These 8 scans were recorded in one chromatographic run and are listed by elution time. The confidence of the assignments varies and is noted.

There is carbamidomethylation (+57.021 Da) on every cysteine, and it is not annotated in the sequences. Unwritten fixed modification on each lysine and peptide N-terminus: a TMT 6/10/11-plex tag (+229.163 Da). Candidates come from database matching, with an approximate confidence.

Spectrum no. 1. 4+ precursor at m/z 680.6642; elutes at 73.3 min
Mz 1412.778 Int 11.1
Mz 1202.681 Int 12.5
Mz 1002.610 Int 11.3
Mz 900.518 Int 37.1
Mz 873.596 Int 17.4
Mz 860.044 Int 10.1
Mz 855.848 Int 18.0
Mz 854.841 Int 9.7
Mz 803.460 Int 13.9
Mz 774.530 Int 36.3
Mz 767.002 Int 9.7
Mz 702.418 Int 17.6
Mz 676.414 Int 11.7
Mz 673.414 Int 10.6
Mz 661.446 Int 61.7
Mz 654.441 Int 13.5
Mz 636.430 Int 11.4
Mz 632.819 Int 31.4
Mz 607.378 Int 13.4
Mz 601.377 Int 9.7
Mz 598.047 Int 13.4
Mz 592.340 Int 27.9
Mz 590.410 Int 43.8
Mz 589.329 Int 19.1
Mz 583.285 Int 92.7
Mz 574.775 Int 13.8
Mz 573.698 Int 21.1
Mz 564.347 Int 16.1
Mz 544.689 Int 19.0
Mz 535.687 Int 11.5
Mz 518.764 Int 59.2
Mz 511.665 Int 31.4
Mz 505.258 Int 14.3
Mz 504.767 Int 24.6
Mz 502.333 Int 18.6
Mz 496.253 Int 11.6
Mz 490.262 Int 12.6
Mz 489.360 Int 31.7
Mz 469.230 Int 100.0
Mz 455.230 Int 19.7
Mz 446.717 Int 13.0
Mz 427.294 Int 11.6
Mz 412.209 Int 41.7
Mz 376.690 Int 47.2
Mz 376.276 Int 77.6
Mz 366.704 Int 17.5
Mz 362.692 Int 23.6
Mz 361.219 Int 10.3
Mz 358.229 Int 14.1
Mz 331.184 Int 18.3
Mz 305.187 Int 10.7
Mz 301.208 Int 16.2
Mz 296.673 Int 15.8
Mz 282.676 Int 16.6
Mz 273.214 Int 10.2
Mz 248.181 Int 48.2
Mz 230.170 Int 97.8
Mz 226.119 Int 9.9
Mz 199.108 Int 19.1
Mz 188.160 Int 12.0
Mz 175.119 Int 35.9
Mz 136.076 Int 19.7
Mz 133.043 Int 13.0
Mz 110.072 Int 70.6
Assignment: YTKKVPQVSTPTLVEVSR
Estimated probability: 99%
Error: +0.9 ppm
Peak identities:
136.08: immonium Y
175.12: y(1)
230.17: cleaved tag
361.22: y(3)
490.26: y(4)
511.67: b(7)^3
544.69: b(8)^3
573.70: b(9)^3
589.33: y(5)
607.38: b(10)^3
654.44: b(5)^2
673.41: b(12)^3
676.41: prec-NH3^4
702.42: y(6)
767.00: b(7)^2
803.46: y(7)
860.04: b(9)^2
900.52: y(8)
1412.78: y(13)

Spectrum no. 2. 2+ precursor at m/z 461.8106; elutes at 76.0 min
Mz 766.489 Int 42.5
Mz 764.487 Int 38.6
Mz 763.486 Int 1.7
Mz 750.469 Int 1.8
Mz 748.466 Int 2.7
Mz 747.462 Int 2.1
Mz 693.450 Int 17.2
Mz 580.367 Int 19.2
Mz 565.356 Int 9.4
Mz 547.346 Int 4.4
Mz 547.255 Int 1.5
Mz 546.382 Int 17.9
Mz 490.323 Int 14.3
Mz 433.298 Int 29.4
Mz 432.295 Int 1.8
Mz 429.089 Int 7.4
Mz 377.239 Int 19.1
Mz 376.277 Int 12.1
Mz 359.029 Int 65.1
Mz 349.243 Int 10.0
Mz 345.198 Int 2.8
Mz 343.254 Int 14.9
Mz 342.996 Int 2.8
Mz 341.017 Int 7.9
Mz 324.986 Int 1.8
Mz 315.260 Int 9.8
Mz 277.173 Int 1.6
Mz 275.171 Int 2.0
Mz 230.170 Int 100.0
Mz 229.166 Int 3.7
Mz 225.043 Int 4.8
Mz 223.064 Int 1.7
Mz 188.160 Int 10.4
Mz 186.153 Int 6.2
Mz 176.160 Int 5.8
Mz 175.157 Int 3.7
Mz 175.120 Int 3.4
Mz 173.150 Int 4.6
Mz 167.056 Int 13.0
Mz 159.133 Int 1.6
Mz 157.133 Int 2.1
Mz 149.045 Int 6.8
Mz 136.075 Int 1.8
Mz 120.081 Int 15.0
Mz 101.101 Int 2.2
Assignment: no peptide assigned

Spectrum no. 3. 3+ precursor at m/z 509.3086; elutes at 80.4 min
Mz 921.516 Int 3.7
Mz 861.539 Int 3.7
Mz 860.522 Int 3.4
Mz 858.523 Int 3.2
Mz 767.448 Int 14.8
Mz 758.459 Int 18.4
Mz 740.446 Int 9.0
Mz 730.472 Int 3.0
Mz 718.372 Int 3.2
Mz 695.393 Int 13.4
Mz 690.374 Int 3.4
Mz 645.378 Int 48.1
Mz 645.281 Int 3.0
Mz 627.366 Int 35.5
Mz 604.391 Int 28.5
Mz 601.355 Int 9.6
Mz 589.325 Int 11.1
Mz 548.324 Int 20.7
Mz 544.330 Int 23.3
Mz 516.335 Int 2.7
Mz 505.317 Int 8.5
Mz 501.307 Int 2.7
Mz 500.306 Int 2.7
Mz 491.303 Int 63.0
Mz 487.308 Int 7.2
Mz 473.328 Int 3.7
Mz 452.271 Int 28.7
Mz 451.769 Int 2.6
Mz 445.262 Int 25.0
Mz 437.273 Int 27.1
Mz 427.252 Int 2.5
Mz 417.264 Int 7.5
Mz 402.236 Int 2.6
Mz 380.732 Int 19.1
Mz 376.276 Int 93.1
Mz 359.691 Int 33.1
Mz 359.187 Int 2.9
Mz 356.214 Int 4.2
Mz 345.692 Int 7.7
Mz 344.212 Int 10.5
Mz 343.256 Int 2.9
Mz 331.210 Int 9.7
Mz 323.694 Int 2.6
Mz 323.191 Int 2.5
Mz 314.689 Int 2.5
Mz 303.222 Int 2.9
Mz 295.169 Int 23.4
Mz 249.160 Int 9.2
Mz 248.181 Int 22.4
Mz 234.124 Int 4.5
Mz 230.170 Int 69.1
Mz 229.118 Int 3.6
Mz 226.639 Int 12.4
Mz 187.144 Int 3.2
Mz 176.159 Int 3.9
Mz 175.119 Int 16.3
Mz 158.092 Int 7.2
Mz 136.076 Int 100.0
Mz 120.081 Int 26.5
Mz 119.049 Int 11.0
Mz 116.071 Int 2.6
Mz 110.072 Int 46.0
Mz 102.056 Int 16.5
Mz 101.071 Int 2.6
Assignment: unassigned

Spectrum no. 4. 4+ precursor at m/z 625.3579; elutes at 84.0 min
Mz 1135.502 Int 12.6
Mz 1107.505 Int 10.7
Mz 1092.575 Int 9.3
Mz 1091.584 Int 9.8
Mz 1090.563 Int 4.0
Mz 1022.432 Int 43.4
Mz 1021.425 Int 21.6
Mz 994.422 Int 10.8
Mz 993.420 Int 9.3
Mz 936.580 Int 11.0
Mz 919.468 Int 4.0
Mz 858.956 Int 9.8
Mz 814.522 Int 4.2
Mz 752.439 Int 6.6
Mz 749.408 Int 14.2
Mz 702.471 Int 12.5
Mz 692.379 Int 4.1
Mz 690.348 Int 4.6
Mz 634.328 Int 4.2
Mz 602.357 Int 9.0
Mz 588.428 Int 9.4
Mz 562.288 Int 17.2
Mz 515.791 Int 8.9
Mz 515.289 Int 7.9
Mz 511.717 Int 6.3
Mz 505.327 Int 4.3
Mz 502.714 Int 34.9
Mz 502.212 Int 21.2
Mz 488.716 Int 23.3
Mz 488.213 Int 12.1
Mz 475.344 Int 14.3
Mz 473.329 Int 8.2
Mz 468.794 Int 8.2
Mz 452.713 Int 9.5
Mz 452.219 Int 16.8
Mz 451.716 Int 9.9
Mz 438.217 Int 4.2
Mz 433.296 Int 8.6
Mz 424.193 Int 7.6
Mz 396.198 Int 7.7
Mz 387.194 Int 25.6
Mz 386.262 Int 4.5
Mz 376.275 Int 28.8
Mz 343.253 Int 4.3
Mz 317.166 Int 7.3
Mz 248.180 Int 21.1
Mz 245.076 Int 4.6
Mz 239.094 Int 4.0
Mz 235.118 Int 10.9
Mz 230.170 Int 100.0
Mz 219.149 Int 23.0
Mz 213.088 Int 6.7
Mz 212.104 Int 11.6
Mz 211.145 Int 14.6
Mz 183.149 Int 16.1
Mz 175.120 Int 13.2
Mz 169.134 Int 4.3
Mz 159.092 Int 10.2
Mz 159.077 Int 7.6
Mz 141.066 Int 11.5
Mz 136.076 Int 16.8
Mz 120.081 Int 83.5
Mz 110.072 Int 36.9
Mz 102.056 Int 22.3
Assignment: no reliable match

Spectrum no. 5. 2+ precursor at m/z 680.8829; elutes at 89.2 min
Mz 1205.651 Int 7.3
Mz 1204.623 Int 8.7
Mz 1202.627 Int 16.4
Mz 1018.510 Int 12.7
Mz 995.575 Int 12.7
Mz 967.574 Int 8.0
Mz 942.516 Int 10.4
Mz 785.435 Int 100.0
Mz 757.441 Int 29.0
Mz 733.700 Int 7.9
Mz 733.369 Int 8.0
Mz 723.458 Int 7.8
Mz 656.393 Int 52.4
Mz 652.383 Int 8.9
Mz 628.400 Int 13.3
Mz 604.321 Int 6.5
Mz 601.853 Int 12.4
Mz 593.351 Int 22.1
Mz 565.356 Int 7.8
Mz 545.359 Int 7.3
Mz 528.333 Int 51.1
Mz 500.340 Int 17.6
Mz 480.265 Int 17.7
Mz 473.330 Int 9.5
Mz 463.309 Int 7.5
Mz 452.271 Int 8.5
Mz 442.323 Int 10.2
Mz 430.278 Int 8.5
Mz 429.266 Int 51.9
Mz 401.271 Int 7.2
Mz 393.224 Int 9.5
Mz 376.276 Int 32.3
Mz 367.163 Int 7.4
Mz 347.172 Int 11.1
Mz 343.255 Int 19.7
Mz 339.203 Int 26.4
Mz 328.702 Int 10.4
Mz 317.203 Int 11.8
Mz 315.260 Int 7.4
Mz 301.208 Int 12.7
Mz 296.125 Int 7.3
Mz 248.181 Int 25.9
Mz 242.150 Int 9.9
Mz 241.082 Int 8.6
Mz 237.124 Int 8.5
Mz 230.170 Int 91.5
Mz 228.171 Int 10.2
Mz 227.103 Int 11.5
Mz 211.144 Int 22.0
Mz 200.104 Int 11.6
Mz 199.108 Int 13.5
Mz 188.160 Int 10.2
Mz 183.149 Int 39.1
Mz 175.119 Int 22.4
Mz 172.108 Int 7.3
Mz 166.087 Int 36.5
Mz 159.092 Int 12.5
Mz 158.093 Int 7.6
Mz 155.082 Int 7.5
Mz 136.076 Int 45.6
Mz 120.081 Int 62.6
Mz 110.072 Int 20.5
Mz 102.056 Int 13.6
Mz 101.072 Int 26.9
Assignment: LVWENAMIR
Estimated probability: 90%
Error: -1.7 ppm
Peak identities:
102.06: immonium E
158.09: y(1)-NH3
159.09: immonium W
175.12: y(1)
230.17: cleaved tag
315.26: a(1)
343.26: b(1)
442.32: b(2)
604.32: y(5)
628.40: b(3)
733.37: y(6)
757.44: b(4)
942.52: b(6)
1018.51: y(8)

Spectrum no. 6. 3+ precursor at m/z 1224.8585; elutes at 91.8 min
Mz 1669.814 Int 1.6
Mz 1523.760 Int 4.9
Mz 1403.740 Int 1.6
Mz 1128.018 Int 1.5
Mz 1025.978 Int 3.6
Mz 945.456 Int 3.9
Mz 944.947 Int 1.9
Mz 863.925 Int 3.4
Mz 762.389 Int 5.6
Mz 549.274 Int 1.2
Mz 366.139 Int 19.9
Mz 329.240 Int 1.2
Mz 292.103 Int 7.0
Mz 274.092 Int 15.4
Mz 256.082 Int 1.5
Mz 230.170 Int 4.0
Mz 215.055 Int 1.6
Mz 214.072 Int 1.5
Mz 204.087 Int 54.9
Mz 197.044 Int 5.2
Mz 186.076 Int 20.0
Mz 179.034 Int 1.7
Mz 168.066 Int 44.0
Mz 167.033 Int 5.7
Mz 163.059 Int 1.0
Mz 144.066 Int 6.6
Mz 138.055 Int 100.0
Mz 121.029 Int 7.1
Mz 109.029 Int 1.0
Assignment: unknown

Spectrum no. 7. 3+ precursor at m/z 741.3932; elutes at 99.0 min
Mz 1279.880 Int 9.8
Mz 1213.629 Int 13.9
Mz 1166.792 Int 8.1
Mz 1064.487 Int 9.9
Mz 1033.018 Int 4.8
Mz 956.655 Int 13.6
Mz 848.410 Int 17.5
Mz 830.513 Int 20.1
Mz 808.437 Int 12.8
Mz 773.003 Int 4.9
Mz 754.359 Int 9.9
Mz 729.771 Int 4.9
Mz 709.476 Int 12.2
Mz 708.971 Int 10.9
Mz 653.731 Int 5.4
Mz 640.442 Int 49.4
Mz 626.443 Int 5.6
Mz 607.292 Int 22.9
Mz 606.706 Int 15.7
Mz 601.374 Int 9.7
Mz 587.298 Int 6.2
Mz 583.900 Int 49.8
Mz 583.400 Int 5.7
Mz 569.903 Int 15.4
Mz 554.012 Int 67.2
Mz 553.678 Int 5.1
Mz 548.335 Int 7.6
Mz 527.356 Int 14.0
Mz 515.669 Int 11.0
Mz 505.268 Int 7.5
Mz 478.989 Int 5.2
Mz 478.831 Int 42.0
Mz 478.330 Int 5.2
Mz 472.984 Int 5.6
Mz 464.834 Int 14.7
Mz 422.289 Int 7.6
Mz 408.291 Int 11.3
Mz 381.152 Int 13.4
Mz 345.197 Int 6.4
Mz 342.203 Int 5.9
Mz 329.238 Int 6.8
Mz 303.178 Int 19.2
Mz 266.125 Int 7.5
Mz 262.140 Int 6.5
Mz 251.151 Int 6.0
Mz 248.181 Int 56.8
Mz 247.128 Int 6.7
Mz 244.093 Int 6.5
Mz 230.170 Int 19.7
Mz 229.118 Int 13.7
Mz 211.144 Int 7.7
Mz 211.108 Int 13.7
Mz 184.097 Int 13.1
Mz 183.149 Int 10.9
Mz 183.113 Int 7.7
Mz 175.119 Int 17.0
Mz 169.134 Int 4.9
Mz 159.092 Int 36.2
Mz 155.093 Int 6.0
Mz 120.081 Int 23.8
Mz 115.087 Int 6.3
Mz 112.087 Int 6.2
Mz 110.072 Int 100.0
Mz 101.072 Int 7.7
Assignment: DFDFVRPVATWLNEQR
Estimated probability: 90%
Error: +4.3 ppm
Peak identities:
101.07: immonium Q
112.09: immonium R-NH3
120.08: immonium F
159.09: immonium W
175.12: y(1)
230.17: cleaved tag
303.18: y(2)
345.20: b(1)
505.27: b(6)^2
607.29: b(3)
754.36: b(4)
808.44: y(13)^2
1213.63: y(10)

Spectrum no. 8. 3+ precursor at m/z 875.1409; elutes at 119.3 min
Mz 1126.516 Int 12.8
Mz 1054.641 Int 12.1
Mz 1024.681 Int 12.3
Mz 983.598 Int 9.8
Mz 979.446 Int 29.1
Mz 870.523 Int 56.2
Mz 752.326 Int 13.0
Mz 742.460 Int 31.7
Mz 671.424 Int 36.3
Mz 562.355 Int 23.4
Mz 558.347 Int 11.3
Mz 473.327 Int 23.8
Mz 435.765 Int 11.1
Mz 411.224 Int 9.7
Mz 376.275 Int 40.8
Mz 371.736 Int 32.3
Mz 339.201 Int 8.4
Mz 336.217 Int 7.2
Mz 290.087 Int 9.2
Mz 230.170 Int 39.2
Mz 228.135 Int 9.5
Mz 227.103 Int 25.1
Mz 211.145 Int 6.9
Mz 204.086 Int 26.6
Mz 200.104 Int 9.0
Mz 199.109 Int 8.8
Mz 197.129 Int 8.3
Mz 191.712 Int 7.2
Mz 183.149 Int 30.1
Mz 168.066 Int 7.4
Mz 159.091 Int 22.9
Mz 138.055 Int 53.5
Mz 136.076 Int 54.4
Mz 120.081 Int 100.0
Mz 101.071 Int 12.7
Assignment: no confident match

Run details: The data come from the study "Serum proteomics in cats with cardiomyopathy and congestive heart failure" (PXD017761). The origin of the sample is Felis catus. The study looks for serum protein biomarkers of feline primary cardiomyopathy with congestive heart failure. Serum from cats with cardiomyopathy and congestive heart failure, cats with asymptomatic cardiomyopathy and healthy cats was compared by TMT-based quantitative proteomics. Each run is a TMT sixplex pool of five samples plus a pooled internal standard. The sample: material: serum. The proteins underwent trypsin digestion. The spectra were recorded on Q Exactive.